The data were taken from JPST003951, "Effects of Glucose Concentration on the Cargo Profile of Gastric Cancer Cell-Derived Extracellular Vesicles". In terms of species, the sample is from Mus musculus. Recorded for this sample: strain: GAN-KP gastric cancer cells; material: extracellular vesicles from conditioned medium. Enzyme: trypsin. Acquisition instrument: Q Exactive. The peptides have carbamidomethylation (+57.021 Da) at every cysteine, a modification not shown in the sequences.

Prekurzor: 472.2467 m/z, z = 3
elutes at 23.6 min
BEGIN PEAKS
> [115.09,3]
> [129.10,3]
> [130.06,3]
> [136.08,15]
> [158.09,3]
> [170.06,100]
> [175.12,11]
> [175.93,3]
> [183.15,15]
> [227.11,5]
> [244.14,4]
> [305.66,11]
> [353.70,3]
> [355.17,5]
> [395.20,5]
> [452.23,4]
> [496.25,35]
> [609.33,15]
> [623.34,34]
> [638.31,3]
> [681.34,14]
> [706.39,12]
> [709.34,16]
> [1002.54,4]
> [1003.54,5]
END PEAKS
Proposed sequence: KKPHTNGDAPGHR
Certainty: 90%
Mods: none | Formula: C59H95N23O18 | Precursor mass error: -3.0 ppm | Intensity explained: 16% | Bond coverage: 3 of 12 | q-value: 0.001 | Organism: Mus musculus
Labelled peaks: 129.10: b2^2 | 158.09: y1-17 | 175.12: y1 | 353.70: b6^2 | 355.17: y7^2 | 706.39: b6 | 709.34: y7